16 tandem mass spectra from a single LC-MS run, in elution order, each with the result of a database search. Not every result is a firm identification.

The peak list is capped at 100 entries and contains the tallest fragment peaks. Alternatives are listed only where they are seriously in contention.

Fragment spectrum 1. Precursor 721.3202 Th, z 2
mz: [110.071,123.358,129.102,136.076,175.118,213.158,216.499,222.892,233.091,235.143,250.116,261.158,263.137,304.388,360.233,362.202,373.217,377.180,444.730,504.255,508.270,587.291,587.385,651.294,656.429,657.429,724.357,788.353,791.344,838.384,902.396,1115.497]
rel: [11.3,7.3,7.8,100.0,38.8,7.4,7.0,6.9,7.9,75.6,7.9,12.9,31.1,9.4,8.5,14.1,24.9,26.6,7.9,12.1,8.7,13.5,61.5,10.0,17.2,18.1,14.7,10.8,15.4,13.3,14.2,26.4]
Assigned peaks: 175.12 [y1], 373.22 [y3], 504.26 [y4], 651.29 [y5], 788.35 [y6], 902.40 [y7], 263.14 [b2], 377.18 [b3], 791.34 [b6], 587.29 [y5-CH4SO], 724.36 [y6-CH4SO], 1115.50 [y9-CH4SO], 235.14 [a2], 110.07 [immonium H], 136.08 [immonium Y]
Candidates:
1. YVNYNHM[Oxidation]MPTR: 90%
2. YVNYNHMM[Oxidation]PTR: 10%
Positional isomers that this scan does not fully resolve.

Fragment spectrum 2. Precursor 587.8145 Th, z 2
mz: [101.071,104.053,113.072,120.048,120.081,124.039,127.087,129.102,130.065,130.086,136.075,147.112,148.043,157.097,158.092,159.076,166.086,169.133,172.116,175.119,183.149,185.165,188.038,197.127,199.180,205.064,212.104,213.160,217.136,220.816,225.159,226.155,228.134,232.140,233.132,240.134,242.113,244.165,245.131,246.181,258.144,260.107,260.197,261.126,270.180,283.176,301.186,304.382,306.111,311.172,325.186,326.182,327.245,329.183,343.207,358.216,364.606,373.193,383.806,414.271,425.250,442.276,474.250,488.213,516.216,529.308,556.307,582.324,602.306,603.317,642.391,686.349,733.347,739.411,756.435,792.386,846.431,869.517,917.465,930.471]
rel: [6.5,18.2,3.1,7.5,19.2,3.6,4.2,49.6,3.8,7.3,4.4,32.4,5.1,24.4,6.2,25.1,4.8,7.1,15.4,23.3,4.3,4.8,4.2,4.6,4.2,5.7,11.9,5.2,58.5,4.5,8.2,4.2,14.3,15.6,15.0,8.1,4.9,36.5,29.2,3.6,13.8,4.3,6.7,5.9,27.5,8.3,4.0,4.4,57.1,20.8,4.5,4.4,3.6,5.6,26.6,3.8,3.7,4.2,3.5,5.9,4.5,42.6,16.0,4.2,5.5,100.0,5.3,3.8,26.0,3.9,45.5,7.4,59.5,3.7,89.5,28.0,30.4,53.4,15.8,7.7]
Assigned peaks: 175.12 [y1], 232.14 [y2], 442.28 [y4], 529.31 [y5], 642.39 [y6], 756.44 [y7], 869.52 [y8], 159.08 [b2], 306.11 [b3], 733.35 [b7], 158.09 [y1-NH3], 425.25 [y4-NH3], 739.41 [y7-NH3], 242.11 [b3-CH4SO], 516.22 [b5-NH3], 582.32 [b6-CH4SO], 205.06 [int. GM[Oxidation]], 228.13 [int. IN], 233.13 [int. M[Oxidation]I-CO], 261.13 [int. M[Oxidation]I], 104.05 [immonium M]
Candidates:
1. TGM[Oxidation]INISPIGR: 99%

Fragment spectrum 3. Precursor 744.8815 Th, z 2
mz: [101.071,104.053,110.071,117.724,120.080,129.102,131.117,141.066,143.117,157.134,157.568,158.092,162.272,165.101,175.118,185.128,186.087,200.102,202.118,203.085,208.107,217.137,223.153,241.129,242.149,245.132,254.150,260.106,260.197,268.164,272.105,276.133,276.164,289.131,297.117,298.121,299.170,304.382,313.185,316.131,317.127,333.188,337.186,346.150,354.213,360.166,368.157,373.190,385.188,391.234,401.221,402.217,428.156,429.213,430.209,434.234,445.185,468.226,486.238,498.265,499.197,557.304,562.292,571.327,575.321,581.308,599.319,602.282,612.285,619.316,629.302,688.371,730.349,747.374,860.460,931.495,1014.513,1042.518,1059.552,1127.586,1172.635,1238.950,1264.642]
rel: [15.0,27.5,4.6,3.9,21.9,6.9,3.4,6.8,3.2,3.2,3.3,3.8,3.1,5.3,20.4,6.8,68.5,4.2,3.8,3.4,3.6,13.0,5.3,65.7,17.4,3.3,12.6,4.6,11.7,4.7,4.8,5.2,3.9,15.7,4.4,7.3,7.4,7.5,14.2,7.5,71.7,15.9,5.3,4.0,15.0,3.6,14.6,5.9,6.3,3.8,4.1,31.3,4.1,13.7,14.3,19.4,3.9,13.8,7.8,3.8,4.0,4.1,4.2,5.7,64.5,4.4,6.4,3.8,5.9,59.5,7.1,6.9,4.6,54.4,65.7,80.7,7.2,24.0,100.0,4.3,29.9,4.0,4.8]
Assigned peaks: 175.12 [y1], 276.16 [y2], 333.19 [y3], 434.23 [y4], 562.29 [y5], 619.32 [y6], 747.37 [y7], 860.46 [y8], 931.50 [y9], 1059.55 [y10], 1172.64 [y11], 186.09 [b3], 317.13 [b4], 430.21 [b5], 629.30 [b7], 602.28 [y6-NH3], 730.35 [y7-NH3], 1042.52 [y10-NH3], 612.29 [b7-NH3], 158.09 [a3], 289.13 [a4], 402.22 [a5], 157.13 [int. AL-CO], 185.13 [int. AL], 200.10 [int. QA], 203.09 [int. AM], 217.14 [int. MI-CO], 242.15 [int. IQ], 245.13 [int. MI], 260.11 [int. GAM], 299.17 [int. LQG], 313.19 [int. IQA], 373.19 [int. MIQ], 101.07 [immonium Q], 104.05 [immonium M]
Candidates:
1. GGAMIQALQGQTGTR: 99%

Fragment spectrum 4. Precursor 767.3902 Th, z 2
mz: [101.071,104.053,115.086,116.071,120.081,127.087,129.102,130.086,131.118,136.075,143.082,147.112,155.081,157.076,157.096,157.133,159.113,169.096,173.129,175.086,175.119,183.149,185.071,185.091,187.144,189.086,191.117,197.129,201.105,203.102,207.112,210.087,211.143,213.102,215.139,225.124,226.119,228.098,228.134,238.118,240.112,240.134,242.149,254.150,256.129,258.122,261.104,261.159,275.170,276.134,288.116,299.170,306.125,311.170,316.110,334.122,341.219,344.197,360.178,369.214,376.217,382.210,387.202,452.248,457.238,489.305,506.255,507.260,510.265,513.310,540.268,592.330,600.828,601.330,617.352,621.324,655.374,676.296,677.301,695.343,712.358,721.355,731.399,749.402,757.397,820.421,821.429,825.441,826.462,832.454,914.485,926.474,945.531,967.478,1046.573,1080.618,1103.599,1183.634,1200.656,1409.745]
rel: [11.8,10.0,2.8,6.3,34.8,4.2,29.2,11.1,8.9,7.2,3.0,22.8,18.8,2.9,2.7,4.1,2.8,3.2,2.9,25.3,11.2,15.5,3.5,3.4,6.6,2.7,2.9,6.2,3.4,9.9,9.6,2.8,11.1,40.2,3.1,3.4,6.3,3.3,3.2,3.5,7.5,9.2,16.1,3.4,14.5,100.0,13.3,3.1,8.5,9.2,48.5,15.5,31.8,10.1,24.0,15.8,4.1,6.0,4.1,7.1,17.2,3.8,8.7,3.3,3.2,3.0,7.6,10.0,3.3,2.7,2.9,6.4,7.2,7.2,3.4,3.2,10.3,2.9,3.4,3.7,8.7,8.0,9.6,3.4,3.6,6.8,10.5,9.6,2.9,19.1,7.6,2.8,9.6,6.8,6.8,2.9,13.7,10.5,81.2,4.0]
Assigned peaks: 147.11 [y1], 275.17 [y2], 376.22 [y3], 489.31 [y4], 617.35 [y5], 731.40 [y6], 832.45 [y7], 945.53 [y8], 1046.57 [y9], 1103.60 [y10], 1200.66 [y11], 600.83 [y11(2+)], 334.12 [b2], 129.10 [y1-H2O], 130.09 [y1-NH3], 1183.63 [y11-NH3], 316.11 [b2-H2O], 306.13 [a2], 238.12 [int. PGT-H2O], 256.13 [int. PGT], 369.21 [int. PGTL], 457.24 [int. LTNQ], 101.07 [immonium Q], 104.05 [immonium M], 601.33 [y11(2+) 13C]
Candidates:
1. WM[Oxidation]PGTLTNQITQK: 98%

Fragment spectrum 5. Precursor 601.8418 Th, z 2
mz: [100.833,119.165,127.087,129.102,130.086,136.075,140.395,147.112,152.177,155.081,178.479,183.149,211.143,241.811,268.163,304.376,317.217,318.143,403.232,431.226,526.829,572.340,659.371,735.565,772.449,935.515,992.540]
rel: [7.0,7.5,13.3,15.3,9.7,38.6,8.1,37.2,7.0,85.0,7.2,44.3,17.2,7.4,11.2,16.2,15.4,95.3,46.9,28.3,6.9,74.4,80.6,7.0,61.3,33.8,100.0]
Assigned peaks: 147.11 [y1], 317.22 [y3], 572.34 [y6], 659.37 [y7], 772.45 [y8], 935.52 [y9], 992.54 [y10], 211.14 [b2], 268.16 [b3], 431.23 [b4], 129.10 [y1-H2O], 130.09 [y1-NH3], 183.15 [a2], 403.23 [a4], 127.09 [int. PG-CO], 155.08 [int. PG], 318.14 [int. PGY], 136.08 [immonium Y]
Candidates:
1. LPGYLSPSAGLK: 50%
2. LPGYLSPSAGIK: 50%
Leucine and isoleucine cannot be told apart here.

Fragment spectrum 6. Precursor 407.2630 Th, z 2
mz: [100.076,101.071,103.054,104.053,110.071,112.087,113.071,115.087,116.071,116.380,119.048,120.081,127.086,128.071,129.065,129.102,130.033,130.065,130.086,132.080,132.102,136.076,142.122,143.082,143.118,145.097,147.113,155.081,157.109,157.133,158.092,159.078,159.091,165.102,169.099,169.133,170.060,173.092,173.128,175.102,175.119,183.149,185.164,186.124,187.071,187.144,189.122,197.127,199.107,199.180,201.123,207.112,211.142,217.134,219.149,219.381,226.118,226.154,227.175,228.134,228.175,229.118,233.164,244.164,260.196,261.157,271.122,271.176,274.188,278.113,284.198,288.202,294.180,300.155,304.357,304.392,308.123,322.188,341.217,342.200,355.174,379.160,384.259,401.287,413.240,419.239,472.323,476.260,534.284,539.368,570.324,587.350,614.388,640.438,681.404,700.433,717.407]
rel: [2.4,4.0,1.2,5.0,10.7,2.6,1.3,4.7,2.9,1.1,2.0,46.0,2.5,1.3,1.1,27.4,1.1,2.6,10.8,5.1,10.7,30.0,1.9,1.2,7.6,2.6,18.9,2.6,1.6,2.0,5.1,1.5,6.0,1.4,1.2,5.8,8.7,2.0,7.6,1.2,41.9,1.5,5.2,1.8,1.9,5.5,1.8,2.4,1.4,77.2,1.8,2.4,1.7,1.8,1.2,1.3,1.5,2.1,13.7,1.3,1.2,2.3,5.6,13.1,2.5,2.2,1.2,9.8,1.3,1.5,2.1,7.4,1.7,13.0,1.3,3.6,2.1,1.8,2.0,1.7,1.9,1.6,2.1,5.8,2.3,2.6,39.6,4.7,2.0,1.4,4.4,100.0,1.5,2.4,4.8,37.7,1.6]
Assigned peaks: 175.12 [y1], 288.20 [y2], 401.29 [y3], 472.32 [y4], 587.35 [y5], 294.18 [y5(2+)], 700.43 [y6], 227.18 [b2], 342.20 [b3], 413.24 [b4], 157.11 [y1-H2O], 158.09 [y1-NH3], 271.18 [y2-NH3], 384.26 [y3-NH3], 570.32 [y5-NH3], 199.18 [a2], 159.08 [int. DA-CO], 187.07 [int. DA], 201.12 [int. LD-CO], 229.12 [int. LD], 300.16 [int. LDA], 112.09 [immonium R-NH3]
Candidates:
1. LLDALLR: 50%
2. LIDAILR: 50%
Leucine and isoleucine cannot be told apart here.

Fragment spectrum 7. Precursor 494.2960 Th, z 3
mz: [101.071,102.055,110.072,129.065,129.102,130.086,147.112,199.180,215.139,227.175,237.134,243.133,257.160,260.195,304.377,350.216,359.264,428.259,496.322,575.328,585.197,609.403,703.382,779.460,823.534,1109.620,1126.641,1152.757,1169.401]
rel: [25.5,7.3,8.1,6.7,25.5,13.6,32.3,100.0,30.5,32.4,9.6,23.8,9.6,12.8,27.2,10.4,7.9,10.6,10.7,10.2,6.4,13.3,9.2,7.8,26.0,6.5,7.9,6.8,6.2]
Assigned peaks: 147.11 [y1], 260.20 [y2], 359.26 [y3], 496.32 [y4], 609.40 [y5], 823.53 [y7], 227.18 [b2], 129.10 [y1-H2O], 130.09 [y1-NH3], 199.18 [a2], 215.14 [int. TL], 237.13 [int. HV], 243.13 [int. LE], 350.22 [int. LHV], 101.07 [immonium Q], 102.06 [immonium E], 110.07 [immonium H]
Candidates:
1. ILESSQTLLHVLK: 99%

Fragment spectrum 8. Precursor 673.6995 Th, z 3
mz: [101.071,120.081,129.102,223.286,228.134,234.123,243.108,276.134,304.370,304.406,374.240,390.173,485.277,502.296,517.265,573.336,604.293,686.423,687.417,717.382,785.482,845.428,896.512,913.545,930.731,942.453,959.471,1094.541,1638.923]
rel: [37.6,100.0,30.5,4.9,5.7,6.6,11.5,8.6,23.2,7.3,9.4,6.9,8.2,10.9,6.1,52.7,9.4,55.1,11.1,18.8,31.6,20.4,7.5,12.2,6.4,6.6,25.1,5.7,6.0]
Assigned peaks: 374.24 [y3], 502.30 [y4], 573.34 [y5], 686.42 [y6], 785.48 [y7], 913.55 [y8], 517.27 [b5], 604.29 [b6], 717.38 [b7], 845.43 [b8], 959.47 [b9], 129.10 [y1-H2O], 485.28 [y4-NH3], 896.51 [y8-NH3], 942.45 [b9-NH3], 228.13 [int. QV], 243.11 [int. QN], 276.13 [int. FQ], 101.07 [immonium Q], 120.08 [immonium F]
Candidates:
1. KAETSSLQNFQVLAQNLK: 99%

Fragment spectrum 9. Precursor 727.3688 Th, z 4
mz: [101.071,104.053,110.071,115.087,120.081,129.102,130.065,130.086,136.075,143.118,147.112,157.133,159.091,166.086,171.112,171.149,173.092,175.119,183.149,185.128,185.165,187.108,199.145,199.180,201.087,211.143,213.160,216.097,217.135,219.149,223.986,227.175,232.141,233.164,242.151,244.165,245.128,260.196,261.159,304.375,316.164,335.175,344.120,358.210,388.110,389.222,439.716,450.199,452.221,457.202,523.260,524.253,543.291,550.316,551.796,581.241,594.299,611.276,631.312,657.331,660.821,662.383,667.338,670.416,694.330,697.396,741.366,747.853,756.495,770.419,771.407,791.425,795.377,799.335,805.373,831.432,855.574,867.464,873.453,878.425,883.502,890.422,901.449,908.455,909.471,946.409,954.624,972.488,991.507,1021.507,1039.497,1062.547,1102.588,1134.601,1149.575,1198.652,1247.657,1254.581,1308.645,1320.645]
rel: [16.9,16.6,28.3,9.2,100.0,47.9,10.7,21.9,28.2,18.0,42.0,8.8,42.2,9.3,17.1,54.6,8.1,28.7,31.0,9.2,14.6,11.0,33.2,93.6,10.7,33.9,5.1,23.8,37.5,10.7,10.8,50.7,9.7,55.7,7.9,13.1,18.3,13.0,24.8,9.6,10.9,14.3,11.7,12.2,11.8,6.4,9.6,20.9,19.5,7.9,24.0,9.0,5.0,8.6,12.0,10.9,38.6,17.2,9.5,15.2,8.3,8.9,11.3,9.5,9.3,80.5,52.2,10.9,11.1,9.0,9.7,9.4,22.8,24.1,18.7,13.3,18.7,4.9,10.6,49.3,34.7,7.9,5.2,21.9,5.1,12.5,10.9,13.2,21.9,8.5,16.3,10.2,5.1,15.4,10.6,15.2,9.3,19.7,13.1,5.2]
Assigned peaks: 175.12 [y1], 232.14 [y2], 452.22 [y4], 523.26 [y5], 594.30 [y6], 747.85 [y15(2+)], 805.37 [y16(2+)], 890.42 [y18(2+)], 227.18 [b2], 883.50 [b8], 1198.65 [b11], 631.31 [y12-H2O(2+)], 199.18 [a2], 216.10 [int. ASG], 316.16 [int. PFA], 110.07 [immonium H], 120.08 [immonium F], 136.08 [immonium Y]
Candidates:
1. LLLDSRANPFAVDASGNSALHYAAGYGR: 90%

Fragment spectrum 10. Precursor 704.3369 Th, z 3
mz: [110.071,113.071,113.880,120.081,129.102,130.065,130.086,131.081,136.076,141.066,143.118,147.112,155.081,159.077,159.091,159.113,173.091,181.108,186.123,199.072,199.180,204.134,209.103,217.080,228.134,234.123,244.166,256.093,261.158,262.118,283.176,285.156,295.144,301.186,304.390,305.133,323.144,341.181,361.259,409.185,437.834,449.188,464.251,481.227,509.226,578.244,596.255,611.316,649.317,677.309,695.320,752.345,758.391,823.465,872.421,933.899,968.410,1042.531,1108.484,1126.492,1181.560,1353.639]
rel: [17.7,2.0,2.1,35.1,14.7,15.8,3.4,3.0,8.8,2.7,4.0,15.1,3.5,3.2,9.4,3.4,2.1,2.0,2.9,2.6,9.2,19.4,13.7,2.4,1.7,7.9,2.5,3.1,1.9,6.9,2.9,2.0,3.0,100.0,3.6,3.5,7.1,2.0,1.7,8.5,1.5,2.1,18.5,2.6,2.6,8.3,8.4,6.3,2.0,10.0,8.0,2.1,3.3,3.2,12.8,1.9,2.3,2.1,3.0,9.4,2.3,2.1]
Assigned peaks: 147.11 [y1], 204.13 [y2], 301.19 [y3], 464.25 [y4], 611.32 [y5], 758.39 [y6], 872.42 [y7], 1042.53 [y9], 209.10 [b2], 323.14 [b3], 509.23 [b4], 596.26 [b5], 695.32 [b6], 752.35 [b7], 968.41 [b9], 1126.49 [b11], 677.31 [b13(2+)], 129.10 [y1-H2O], 130.09 [y1-NH3], 186.12 [y2-H2O], 283.18 [y3-H2O], 305.13 [b3-H2O], 578.24 [b5-H2O], 1108.48 [b11-H2O], 181.11 [a2], 481.23 [a4], 131.08 [int. GT-CO], 141.07 [int. GT-H2O], 155.08 [int. PG], 159.08 [int. GT], 199.07 [int. TD-H2O], 217.08 [int. TD], 228.13 [int. IN], 234.12 [int. NF-CO], 262.12 [int. NF], 285.16 [int. GIN], 295.14 [int. FF], 409.19 [int. NFF], 110.07 [immonium H], 120.08 [immonium F], 136.08 [immonium Y], 159.09 [immonium W]
Candidates:
1. HANWSVGTDTGINFFYPGK: 99%

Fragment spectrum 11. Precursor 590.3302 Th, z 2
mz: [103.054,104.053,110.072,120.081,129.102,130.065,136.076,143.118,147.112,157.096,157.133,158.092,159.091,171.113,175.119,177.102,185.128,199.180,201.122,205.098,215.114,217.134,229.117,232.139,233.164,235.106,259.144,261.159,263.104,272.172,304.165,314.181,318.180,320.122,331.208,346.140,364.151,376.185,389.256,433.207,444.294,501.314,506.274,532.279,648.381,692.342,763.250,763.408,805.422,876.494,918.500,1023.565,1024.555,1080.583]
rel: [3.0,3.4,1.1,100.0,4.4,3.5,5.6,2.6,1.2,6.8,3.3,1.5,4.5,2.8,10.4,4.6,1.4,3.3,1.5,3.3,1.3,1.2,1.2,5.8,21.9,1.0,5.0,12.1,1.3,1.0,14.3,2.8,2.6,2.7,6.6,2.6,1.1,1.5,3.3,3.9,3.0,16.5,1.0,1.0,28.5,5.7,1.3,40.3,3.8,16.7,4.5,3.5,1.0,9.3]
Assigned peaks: 175.12 [y1], 232.14 [y2], 331.21 [y3], 444.29 [y4], 501.31 [y5], 648.38 [y6], 763.41 [y7], 876.49 [y8], 1023.57 [y9], 1080.58 [y10], 157.10 [b2], 304.17 [b3], 532.28 [b5], 158.09 [y1-NH3], 215.11 [y2-NH3], 314.18 [y3-NH3], 129.10 [a2], 143.12 [int. GI-CO], 171.11 [int. GI], 177.10 [int. GF-CO], 201.12 [int. ID-CO], 205.10 [int. GF], 229.12 [int. ID], 233.16 [int. FI-CO], 235.11 [int. DF-CO], 261.16 [int. FI], 263.10 [int. DF], 318.18 [int. GFI], 320.12 [int. DFG], 376.19 [int. FID], 433.21 [int. GFID], 120.08 [immonium F]
Candidates:
1. VGFIDFGIVGR: 99%

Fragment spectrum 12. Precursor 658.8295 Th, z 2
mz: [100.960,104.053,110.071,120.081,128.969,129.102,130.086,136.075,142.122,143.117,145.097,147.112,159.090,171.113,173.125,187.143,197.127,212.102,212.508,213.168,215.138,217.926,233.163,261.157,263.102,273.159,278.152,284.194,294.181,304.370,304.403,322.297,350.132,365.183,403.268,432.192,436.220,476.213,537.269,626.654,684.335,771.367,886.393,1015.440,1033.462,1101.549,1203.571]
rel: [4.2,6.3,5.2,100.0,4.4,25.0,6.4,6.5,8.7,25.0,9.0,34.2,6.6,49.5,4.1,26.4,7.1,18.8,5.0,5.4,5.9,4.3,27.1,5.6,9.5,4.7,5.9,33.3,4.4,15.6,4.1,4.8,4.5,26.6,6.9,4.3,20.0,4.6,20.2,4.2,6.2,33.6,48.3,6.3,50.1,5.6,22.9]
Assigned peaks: 147.11 [y1], 278.15 [y2], 365.18 [y3], 436.22 [y4], 537.27 [y5], 684.34 [y6], 771.37 [y7], 886.39 [y8], 1033.46 [y9], 1203.57 [y11], 171.11 [b2], 284.19 [b3], 129.10 [y1-H2O], 130.09 [y1-NH3], 143.12 [a2], 233.16 [int. LF-CO], 261.16 [int. LF], 263.10 [int. FD], 350.13 [int. FDS], 104.05 [immonium M], 120.08 [immonium F]
Candidates:
1. LGLFDSFTASMK: 99%

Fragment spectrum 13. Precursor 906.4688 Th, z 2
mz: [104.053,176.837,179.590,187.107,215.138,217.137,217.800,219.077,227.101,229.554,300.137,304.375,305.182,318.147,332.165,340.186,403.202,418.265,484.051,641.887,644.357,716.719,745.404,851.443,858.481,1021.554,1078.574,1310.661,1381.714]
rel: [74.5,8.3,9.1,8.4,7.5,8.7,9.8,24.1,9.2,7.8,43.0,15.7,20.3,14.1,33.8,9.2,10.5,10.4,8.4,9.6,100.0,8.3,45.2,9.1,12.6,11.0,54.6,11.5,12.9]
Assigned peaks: 305.18 [y3], 418.27 [y4], 644.36 [y6], 745.40 [y7], 858.48 [y8], 1021.55 [y9], 1078.57 [y10], 1310.66 [y12], 187.11 [b2], 318.15 [b3], 300.14 [b3-H2O], 215.14 [int. IT], 219.08 [int. SM], 227.10 [int. PE], 332.17 [int. SML], 340.19 [int. PEI], 403.20 [int. SMLA], 104.05 [immonium M]
Candidates:
1. VSMLATMGYITPEITGK: 60%
2. VSMLATMGYITPELTGK: 40%
Leucine and isoleucine cannot be told apart here.

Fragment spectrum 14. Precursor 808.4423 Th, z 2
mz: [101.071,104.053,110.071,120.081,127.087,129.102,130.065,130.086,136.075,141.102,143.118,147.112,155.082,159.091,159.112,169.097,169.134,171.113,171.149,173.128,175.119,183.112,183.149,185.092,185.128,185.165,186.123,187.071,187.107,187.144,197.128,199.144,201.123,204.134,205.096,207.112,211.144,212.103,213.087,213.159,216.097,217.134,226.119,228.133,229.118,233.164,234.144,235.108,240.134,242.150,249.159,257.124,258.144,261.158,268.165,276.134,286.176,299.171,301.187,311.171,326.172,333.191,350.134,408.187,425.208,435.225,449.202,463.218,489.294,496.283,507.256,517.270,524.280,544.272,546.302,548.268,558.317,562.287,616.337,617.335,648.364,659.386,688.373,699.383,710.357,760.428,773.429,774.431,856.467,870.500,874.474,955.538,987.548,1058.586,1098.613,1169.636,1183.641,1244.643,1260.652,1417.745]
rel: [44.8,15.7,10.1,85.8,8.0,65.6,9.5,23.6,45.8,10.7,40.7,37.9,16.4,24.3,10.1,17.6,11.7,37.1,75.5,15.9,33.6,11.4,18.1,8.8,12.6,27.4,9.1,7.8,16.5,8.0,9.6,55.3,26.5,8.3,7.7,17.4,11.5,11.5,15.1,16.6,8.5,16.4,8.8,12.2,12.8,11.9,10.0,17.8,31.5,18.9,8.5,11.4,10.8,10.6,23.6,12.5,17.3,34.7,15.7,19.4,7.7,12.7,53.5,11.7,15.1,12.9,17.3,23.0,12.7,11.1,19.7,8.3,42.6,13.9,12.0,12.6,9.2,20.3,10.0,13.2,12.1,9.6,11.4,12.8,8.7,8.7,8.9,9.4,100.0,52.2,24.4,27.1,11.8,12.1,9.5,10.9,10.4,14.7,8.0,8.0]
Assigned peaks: 147.11 [y1], 333.19 [y2], 546.30 [y4], 617.34 [y5], 688.37 [y6], 856.47 [y8], 955.54 [y9], 1183.64 [y11], 1417.75 [y13], 199.14 [b2], 286.18 [b3], 548.27 [b5], 760.43 [b7], 129.10 [y1-H2O], 130.09 [y1-NH3], 268.17 [b3-H2O], 171.15 [a2], 240.13 [int. PAA], 257.12 [int. AAN], 311.17 [int. PAAA], 350.13 [int. SFD], 449.20 [int. VSFD], 463.22 [int. SFDI], 524.28 [int. PAAANV], 120.08 [immonium F], 159.09 [immonium W]
Candidates:
1. VVSFDIVPAAANVWK: 99%

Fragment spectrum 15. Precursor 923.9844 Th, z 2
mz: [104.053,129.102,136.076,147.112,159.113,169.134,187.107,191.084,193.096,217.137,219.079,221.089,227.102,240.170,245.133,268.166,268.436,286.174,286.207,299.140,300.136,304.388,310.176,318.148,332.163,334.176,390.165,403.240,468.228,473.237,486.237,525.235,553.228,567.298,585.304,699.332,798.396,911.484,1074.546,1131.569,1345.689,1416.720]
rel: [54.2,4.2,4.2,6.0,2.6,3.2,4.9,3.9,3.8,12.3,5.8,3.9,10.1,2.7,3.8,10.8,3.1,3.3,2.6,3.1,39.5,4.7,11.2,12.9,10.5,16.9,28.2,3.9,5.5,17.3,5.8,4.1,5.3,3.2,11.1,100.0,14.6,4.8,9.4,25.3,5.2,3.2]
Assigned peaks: 147.11 [y1], 310.18 [y2], 473.24 [y3], 699.33 [y5], 798.40 [y6], 911.48 [y7], 1074.55 [y8], 1131.57 [y9], 1345.69 [y11], 187.11 [b2], 318.15 [b3], 129.10 [y1-H2O], 300.14 [b3-H2O], 585.30 [b6-H2O], 159.11 [a2], 191.08 [int. SM-CO], 193.10 [int. GY-CO], 217.14 [int. ML-CO], 219.08 [int. SM], 221.09 [int. GY], 227.10 [int. PE], 245.13 [int. ML], 268.17 [int. LAT-H2O], 286.17 [int. LAT], 332.16 [int. SML], 334.18 [int. IGY], 390.17 [int. PEY], 553.23 [int. PEYY], 104.05 [immonium M], 136.08 [immonium Y]
Candidates:
1. VSMLATIGYIVPEYYK: 99%

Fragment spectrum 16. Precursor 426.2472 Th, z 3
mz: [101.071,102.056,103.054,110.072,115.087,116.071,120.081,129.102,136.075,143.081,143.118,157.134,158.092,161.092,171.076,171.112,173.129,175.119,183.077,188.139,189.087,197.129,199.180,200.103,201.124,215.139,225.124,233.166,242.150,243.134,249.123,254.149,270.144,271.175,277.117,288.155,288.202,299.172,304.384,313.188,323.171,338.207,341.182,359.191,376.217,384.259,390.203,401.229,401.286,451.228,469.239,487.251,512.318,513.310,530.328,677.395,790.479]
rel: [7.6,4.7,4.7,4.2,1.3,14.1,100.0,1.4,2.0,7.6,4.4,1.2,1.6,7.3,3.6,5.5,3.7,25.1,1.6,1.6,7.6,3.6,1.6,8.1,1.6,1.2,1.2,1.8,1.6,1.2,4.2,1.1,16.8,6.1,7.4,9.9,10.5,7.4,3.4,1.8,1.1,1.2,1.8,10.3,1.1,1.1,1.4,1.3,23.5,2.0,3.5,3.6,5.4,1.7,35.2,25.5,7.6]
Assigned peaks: 175.12 [y1], 288.20 [y2], 401.29 [y3], 530.33 [y4], 677.40 [y5], 790.48 [y6], 189.09 [b2], 288.16 [b3], 359.19 [b4], 487.25 [b5], 158.09 [y1-NH3], 271.18 [y2-NH3], 384.26 [y3-NH3], 512.32 [y4-H2O], 171.08 [b2-H2O], 270.14 [b3-H2O], 341.18 [b4-H2O], 469.24 [b5-H2O], 161.09 [a2], 143.12 [int. VA-CO], 171.11 [int. VA], 173.13 [int. TV-CO], 200.10 [int. AQ], 201.12 [int. TV], 215.14 [int. EI-CO], 225.12 [int. EI-H2O], 242.15 [int. QL], 243.13 [int. EI], 249.12 [int. FE-CO], 277.12 [int. FE], 299.17 [int. VAQ], 313.19 [int. AQL], 390.20 [int. LFE], 101.07 [immonium Q], 102.06 [immonium E], 120.08 [immonium F]
Candidates:
1. STVAQLFEILR: 99%

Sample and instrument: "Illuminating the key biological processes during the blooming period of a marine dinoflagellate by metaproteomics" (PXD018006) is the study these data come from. Species of origin: Prorocentrum donghaiense. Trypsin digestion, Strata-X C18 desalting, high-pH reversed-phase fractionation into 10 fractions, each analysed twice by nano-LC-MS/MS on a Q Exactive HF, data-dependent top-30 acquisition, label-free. The sample: material: cells (field phytoplankton); setting: coastal sea, dinoflagellate bloom area; extract: tryptic peptides, high-pH reversed-phase fraction. Enzyme used for proteolysis: trypsin. Acquired on Q Exactive HF with HCD.